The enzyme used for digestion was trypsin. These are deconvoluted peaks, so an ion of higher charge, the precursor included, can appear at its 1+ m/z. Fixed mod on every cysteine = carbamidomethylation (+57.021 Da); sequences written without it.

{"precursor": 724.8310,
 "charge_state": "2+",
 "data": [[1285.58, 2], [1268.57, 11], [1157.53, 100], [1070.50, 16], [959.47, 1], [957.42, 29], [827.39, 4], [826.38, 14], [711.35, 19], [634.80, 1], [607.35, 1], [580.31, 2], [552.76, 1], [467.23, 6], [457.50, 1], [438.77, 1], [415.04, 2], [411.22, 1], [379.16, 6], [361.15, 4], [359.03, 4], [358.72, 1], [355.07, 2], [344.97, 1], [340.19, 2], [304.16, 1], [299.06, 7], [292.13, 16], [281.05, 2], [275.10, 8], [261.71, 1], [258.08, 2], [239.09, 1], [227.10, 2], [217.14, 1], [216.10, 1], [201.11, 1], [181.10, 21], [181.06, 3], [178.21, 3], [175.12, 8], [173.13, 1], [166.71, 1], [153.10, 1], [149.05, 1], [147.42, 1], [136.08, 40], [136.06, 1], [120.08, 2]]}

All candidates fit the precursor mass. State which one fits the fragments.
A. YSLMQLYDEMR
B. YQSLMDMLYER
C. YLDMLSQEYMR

Which one? B, YQSLMDMLYER. A count of matched b and y ions gives 3 for A, 12 for B and 2 for C.

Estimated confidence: confident, 99%
Identified fragments: 175.12 [y1]; 304.16 [y2]; 467.23 [y3]; 580.31 [y4]; 711.35 [y5]; 826.38 [y6]; 957.42 [y7]; 1070.50 [y8]; 1157.53 [y9]; 1285.58 [y10]; 292.13 [b2]; 379.16 [b3]; 1268.57 [y10-NH3]; 275.10 [b2-NH3]; 361.15 [b3-H2O]; 216.10 [internal QS]; 136.08 [imm Y]